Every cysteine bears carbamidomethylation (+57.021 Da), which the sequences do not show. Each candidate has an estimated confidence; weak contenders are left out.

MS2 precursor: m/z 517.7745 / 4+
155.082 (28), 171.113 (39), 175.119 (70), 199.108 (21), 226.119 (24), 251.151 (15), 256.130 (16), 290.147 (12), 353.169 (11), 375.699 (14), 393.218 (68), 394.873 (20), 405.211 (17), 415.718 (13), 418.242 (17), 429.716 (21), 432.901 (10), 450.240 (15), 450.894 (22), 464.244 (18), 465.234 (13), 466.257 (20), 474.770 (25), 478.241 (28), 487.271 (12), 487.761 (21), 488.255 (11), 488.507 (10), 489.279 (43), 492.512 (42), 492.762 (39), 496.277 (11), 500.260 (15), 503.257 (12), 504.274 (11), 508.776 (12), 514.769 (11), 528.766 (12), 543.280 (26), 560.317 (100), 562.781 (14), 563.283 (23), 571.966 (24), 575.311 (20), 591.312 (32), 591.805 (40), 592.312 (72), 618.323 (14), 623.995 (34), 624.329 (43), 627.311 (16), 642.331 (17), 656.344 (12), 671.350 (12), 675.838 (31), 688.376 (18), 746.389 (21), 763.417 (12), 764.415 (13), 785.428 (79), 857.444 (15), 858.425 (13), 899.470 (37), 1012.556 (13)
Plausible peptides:
#1 TPGVGEHQLHINPQAAKDR: 0.99
Modifications: none; Precursor mass error: +3.8 ppm; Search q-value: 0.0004; Protein: Nitrite oxidoreductase, alpha subunit (nxrA, A0A0S4KRS1); Protein positions: 945-963; Organism: Candidatus Nitrospira; Order not fixed by the main ion series: G5-E6, H7-L9
Ions assigned:
560.317 y5+
785.428 y7+
175.119 y1+
393.218 y7++
489.279 y4+
624.329 y17+++ M+1
492.512 y18++++
171.113 a2+
492.762 y18++++ M+1
899.470 y8+
623.995 y17+++
155.082 int PG
571.966 y15+++
226.119 int PQ
199.108 b2+
575.311 y10++
688.376 y6+
642.331 b12++
418.242 y3+
256.130 b3+
450.240 y8++
251.151 int LH
857.444 y15++
764.415 y13++
1012.556 y9+
671.350 y6-NH3+
528.766 b10++
656.344 y18+++
290.147 y2+

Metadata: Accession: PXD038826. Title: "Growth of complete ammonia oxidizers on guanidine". Source species: Candidatus Nitrospira inopinata. Proteins were proteolysed with trypsin. The peptide ions were fragmented by HCD; the mass spectrometer was Q Exactive HF.